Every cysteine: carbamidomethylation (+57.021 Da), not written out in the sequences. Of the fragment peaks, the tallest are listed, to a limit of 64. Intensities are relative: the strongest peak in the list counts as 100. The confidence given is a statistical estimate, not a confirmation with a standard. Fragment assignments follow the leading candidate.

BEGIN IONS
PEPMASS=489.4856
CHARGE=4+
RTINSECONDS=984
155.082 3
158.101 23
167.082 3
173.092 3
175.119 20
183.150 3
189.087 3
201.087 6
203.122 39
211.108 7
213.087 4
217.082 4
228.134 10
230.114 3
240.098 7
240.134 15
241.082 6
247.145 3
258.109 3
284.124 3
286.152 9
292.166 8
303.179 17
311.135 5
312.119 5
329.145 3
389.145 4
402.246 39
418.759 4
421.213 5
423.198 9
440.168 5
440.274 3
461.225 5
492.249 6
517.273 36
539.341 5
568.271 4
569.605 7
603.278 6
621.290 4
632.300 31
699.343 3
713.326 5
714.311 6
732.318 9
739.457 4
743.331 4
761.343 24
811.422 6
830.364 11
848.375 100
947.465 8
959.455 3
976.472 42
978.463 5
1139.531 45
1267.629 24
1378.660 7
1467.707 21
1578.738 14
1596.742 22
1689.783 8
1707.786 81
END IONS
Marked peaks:
175.119  y1 +R
303.179  y2 +Q
402.246  y3 +V
517.273  y4 +D
632.300  y5 +D
761.343  y6 +E
848.375  y7 +S
976.472  y8 +K
1139.531  y9 +Y
1267.629  y10 +K
1467.707  y12 +AE
1596.742  y13 +E
286.152  y2-NH3
743.331  y6-H2O
830.364  y7-H2O
1378.660  y11-H2O
1578.738  y13-H2O
1707.786  y14-NH3
203.122  a2
173.092  internal EA-CO
189.087  internal SE-CO
201.087  internal EA
217.082  internal SE
228.134  internal VQ
230.114  internal QE-CO
240.098  internal QE-H2O
258.109  internal QE
292.166  internal KY
311.135  internal QEA-H2O
329.145  internal QEA
492.249  internal AEKY
Candidate: MVQEAEKYKSEDDVQR, 99%
Mods: none
Precursor error: +1.6 ppm
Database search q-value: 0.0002
Order not shown by the fragments: M1-Q3, A5-E6

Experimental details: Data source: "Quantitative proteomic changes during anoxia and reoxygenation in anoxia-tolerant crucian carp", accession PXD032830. Proteins were subjected to digestion with trypsin. MS instrument: Q Exactive.